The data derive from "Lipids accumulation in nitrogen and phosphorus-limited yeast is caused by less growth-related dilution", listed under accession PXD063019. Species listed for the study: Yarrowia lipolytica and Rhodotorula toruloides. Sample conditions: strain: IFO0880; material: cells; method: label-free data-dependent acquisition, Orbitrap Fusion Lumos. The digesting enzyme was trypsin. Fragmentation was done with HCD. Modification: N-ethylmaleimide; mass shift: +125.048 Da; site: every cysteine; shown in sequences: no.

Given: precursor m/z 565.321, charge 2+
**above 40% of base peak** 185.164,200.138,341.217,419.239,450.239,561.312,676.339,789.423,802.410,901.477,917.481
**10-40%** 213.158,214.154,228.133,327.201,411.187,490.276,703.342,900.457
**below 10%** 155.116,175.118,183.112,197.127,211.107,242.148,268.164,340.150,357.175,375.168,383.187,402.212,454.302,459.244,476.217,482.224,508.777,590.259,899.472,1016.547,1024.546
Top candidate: IVQIDAAPFR
P(correct): 99%
PTMs: none
Elemental formula: C52H84N14O14
Theoretical neutral mass: 1128.6291 Da
Matched intensity: 77%
Bond coverage: 8 of 9
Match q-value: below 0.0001
Measured neutral mass: 1128.627 Da
Specificity: one end was not made by the enzyme
Identified fragments:
- y1, 175.118
- a2, 185.164
- int. VQ-CO, 200.138
- b2, 213.158
- int. QI-CO, 214.154
- int. VQ, 228.133
- int. QI, 242.148
- b3, 341.217
- int. QID, 357.175
- y3-NH3, 402.212
- y3, 419.239
- y8-H2O++, 450.239
- b4, 454.302
- y8++, 459.244
- y4, 490.276
- y9++, 508.777
- y5, 561.312
- y6, 676.339
- y7, 789.423
- y8-H2O, 899.472
- y8-NH3, 900.457
- y8, 917.481
- y9, 1016.547